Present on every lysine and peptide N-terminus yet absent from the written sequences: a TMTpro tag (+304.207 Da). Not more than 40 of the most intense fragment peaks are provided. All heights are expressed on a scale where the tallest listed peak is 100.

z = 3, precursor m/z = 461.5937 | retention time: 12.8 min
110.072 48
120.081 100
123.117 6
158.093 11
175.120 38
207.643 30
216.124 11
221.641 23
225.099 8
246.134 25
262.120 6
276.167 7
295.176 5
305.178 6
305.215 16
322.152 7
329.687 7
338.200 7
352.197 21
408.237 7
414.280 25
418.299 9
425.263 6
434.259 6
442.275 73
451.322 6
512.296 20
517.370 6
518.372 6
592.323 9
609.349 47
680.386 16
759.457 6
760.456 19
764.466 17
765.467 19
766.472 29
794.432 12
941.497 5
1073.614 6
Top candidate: HFNAPSHIR
Confidence: almost certain, 99%
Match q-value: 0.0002
Peak labels: 175.12 (y1 +R), 425.26 (y3 +HI), 512.30 (y4 +S), 609.35 (y5 +P), 305.18 (y5²⁺), 680.39 (y6 +A), 794.43 (y7 +N), 941.50 (y8 +F), 442.28 (b1 +H), 221.64 (b1²⁺), 295.18 (b2²⁺ +F), 352.20 (b3²⁺ +N), 158.09 (y1-NH3), 408.24 (y3-NH3), 592.32 (y5-NH3), 414.28 (a1), 225.10 (internal SH), 262.12 (internal FN), 322.15 (internal PSH), 110.07 (H immonium), 120.08 (F immonium), 305.22 (cleaved tag)

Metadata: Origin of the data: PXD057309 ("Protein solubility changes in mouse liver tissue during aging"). In terms of species, the sample is from Mus musculus. Experimental condition: run type: fraction series; material: liver; fraction: 40. Proteins were proteolysed with trypsin. Fragmentation: HCD; instrument: Orbitrap Exploris 480.